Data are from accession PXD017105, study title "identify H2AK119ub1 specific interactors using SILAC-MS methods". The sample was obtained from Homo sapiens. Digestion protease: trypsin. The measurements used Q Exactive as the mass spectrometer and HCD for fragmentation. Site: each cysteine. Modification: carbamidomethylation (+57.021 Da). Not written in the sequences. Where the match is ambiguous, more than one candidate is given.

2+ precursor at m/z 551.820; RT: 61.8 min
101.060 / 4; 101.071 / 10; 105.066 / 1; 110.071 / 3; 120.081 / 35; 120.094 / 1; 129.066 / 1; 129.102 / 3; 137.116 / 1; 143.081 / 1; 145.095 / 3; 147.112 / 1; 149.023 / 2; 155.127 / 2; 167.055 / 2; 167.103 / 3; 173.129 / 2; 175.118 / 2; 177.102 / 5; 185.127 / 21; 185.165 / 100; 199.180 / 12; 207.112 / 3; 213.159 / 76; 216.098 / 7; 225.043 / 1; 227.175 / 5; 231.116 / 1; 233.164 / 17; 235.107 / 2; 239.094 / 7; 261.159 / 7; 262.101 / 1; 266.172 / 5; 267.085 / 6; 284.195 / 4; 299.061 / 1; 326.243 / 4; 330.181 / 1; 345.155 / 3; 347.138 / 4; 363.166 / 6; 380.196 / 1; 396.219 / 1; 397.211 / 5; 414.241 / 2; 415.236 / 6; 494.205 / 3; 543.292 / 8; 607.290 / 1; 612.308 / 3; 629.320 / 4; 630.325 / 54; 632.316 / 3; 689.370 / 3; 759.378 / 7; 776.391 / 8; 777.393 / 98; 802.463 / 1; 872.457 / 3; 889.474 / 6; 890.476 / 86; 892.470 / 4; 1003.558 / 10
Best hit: VLIFSQMVR(+10.01), 99%
Bond coverage: 8 of 8; Observed mass: 1101.625 Da
Explained peaks:
101.060 / 4 "unknown"; 101.071 / 10 "immonium Q"; 105.066 / 1 "unknown"; 110.071 / 3 "unknown"; 120.081 / 35 "immonium F"; 120.094 / 1 "unknown"; 129.066 / 1 "unknown"; 129.102 / 3 "unknown"; 137.116 / 1 "unknown"; 143.081 / 1 "unknown"; 145.095 / 3 "unknown"; 147.112 / 1 "unknown"; 149.023 / 2 "unknown"; 155.127 / 2 "unknown"; 167.055 / 2 "unknown"; 167.103 / 3 "unknown"; 173.129 / 2 "unknown"; 175.118 / 2 "unknown"; 177.102 / 5 "unknown"; 185.127 / 21 "y1+"; 185.165 / 100 "a2+"; 199.180 / 12 "internal-LI-CO"; 207.112 / 3 "internal-FS-CO"; 213.159 / 76 "b2+"; 216.098 / 7 "internal-SQ"; 225.043 / 1 "unknown"; 227.175 / 5 "internal-LI"; 231.116 / 1 "internal-MV"; 233.164 / 17 "internal-IF-CO"; 235.107 / 2 "internal-FS"; 239.094 / 7 "unknown"; 261.159 / 7 "internal-IF"; 262.101 / 1 "unknown"; 266.172 / 5 "unknown"; 267.085 / 6 "unknown"; 284.195 / 4 "y2+"; 299.061 / 1 "unknown"; 326.243 / 4 "b3+"; 330.181 / 1 "unknown"; 345.155 / 3 "internal-FSQ-H2O"; 347.138 / 4 "internal-SQM"; 363.166 / 6 "internal-FSQ"; 380.196 / 1 "y6-H2O++"; 396.219 / 1 "unknown"; 397.211 / 5 "unknown"; 414.241 / 2 "unknown"; 415.236 / 6 "y3+"; 494.205 / 3 "internal-FSQM"; 543.292 / 8 "y4+"; 607.290 / 1 "unknown"; 612.308 / 3 "y5-H2O+"; 629.320 / 4 "unknown"; 630.325 / 54 "y5+"; 632.316 / 3 "unknown"; 689.370 / 3 "unknown"; 759.378 / 7 "y6-H2O+"; 776.391 / 8 "unknown"; 777.393 / 98 "y6+"; 802.463 / 1 "unknown"; 872.457 / 3 "unknown"; 889.474 / 6 "unknown"; 890.476 / 86 "y7+"; 892.470 / 4 "unknown"; 1003.558 / 10 "y8+"